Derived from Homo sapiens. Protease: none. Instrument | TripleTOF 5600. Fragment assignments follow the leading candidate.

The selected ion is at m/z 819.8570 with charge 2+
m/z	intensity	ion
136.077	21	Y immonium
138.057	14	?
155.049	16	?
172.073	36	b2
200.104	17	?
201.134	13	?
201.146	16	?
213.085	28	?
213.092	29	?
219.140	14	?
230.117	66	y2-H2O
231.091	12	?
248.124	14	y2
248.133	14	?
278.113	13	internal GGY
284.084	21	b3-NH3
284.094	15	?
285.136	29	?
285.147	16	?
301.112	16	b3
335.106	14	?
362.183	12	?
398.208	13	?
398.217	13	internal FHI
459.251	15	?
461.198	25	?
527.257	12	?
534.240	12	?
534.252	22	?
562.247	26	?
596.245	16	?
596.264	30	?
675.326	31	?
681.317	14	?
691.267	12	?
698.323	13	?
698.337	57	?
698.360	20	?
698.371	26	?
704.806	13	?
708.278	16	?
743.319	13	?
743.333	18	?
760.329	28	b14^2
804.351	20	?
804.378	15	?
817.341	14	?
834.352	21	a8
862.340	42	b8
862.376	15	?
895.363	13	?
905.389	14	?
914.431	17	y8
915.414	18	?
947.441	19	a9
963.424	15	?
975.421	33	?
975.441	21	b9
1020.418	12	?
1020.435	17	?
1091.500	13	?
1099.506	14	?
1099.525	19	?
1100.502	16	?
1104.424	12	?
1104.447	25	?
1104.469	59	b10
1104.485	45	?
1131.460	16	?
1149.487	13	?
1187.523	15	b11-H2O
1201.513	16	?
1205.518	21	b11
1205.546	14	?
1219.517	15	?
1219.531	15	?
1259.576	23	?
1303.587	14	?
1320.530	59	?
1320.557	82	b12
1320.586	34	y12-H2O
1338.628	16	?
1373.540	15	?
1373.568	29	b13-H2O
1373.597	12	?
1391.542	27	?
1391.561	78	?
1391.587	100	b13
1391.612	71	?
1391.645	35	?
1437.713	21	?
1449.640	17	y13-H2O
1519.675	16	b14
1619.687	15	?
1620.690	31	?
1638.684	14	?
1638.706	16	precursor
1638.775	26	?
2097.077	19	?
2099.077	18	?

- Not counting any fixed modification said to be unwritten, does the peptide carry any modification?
  None.

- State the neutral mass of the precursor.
  1637.699 Da = 2 × (m/z − 1.00728).

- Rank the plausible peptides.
    GNEGGYFHIETDAQT | 99%

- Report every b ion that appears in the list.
  b2, b3, b8, b9, b10, b11, b12, b13 and b14.

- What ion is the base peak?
  What appears at m/z 1391.587 is b13, namely the first 13 residues (GNEGGYFHIETDA), charge 1+.

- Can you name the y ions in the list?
  y2 and y8.

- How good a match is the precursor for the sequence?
  m/z calculated: 819.8552. Resulting error: +2.2 ppm.